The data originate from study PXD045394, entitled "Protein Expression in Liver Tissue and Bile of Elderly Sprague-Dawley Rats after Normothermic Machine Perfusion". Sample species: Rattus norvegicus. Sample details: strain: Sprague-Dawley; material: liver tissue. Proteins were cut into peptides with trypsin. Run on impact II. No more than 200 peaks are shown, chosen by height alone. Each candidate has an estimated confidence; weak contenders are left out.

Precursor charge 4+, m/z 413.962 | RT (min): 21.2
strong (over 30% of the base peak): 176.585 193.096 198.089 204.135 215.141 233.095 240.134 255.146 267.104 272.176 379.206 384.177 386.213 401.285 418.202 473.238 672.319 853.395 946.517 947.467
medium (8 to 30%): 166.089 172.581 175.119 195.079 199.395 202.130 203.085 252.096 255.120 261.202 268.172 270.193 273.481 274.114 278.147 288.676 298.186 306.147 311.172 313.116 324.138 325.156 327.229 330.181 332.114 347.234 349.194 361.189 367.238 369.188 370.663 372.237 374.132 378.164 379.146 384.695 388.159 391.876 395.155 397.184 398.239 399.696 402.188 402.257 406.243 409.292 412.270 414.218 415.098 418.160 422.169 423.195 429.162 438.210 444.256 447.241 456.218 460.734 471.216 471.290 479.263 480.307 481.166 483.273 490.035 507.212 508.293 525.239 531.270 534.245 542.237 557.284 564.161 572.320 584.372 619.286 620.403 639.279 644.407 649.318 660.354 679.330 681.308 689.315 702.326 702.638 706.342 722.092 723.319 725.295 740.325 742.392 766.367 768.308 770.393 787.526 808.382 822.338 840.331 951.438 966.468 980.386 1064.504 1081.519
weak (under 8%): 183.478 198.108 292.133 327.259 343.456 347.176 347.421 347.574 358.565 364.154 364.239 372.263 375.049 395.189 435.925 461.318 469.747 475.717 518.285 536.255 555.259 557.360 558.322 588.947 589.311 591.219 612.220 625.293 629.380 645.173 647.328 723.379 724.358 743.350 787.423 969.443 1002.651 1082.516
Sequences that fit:
* IKEHEESLDVSNPR	99%
Modified residues: none
Chemical formula: C69H113N21O26
Theoretical neutral mass: 1651.8166 Da
Cleavages seen: 10 of 13
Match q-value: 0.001
Order not shown by the fragments: I1-K2, E3-H4
What each peak is:
y1: 175.12
y2: 272.18
y3: 386.21
y4: 473.24
y5: 572.32
y12+++: 471.22
b4: 508.29
b6: 766.37
b7: 853.40
b8: 966.47
b9: 1081.52
y2-NH3: 255.15
y3-NH3: 369.19
y4-NH3: 456.22
y5-NH3++: 278.15
b7-H2O++: 418.20
b9-NH3: 1064.50
b11-H2O++: 625.29
b9 iso1: 1082.52